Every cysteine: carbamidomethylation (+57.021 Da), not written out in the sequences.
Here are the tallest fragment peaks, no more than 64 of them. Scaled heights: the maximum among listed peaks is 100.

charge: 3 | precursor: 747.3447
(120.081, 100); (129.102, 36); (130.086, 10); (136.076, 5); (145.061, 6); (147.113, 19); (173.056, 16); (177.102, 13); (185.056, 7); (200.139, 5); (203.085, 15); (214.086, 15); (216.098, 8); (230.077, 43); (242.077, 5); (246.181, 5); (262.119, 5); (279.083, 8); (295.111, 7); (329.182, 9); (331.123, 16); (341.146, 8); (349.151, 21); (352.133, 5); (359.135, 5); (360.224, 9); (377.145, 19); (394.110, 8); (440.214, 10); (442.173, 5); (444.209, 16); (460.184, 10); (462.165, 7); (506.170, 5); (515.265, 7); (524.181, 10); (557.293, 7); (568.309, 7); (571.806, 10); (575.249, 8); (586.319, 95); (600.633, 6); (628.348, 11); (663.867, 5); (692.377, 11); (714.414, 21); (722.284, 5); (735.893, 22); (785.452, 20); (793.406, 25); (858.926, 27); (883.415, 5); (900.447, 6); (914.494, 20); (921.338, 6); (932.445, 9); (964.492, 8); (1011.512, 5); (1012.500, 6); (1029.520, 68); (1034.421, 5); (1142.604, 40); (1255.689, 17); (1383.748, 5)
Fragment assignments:
y1	147.113
y2	246.181
y3	360.224
y5	586.319
y6	714.414
y7	785.452
y8	914.494
y9	1029.520
y9++	515.265
y10	1142.604
y10++	571.806
y11	1255.689
y11++	628.348
y12++	663.867
y13	1383.748
y13++	692.377
y14++	735.893
y15++	793.406
y16++	858.926
y17++	932.445
b2	173.056
b3	230.077
b4	377.145
b5	524.181
y1-H2O	129.102
y1-NH3	130.086
y5-H2O	568.309
y9-H2O	1011.512
y9-NH3	1012.500
y17-CH4SO++	900.447
b4-H2O	359.135
b5-CH4SO	460.184
b5-H2O	506.170
b10-CH4SO	921.338
b11-CH4SO	1034.421
a2	145.061
a4	349.151
internal-AK	200.139
internal-SGA	216.098
internal-GGF	262.119
internal-M(ox)M	279.083
internal-FM(ox)	295.111
internal-EAK	329.182
internal-DSGA	331.123
internal-PEN	341.146
internal-GFM(ox)	352.133
internal-M(ox)MD	394.110
internal-PENV	440.214
internal-DEAK	444.209
imm. F	120.081
Putative peptide: DGGFM(ox)MDSGALIDEAKPENVK
Confidence: almost certain, 99%
Modifications: oxidation on M5
Chemical formula: C94H150N24O35S2
Calculated monoisotopic mass: 2239.0137 Da
Bonds covered: 18 of 20
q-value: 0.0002
Order not shown by the fragments: D1-G2, P17-E18

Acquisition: Cleavage enzyme: trypsin. Peptides were fragmented with HCD and the spectra were recorded on Orbitrap Exploris 480.